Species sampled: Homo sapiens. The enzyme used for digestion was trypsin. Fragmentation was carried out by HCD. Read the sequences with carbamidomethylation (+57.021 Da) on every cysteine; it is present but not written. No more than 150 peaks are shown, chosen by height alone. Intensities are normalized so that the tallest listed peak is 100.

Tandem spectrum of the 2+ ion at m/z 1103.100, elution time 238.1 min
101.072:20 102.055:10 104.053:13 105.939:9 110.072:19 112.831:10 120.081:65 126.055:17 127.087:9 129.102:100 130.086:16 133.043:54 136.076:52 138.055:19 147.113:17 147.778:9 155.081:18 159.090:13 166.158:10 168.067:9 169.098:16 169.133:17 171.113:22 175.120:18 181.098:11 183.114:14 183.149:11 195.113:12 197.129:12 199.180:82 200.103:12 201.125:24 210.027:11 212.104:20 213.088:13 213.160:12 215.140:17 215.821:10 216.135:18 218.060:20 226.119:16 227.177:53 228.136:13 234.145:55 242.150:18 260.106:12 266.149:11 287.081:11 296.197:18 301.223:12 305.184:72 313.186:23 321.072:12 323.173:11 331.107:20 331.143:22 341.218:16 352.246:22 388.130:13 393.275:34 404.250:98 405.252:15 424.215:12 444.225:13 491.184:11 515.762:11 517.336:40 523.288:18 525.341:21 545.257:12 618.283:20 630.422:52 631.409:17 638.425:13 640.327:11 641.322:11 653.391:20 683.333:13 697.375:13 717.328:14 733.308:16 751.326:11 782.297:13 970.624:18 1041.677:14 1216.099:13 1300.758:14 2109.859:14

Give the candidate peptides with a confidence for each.
ILGCCTSLMQAIQVLIVASK, probability 90%

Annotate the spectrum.
- y1-H2O, 129.102
- y4, 404.250
- a2, 199.180
- y3, 305.184
- y2, 234.145
- imm. C(cam), 133.043
- b2, 227.177
- y6, 630.422
- y5, 517.336
- int. QAI, 313.186
- int. LGC, 331.143
- imm. Q, 101.072
- y9, 970.624
- y2-H2O, 216.135
- y1, 147.113
- int. IQV, 341.218
- y1-NH3, 130.086
- y4 M+1, 405.252
- y10, 1041.677
- y12, 1300.758
- imm. M, 104.053
- b4, 444.225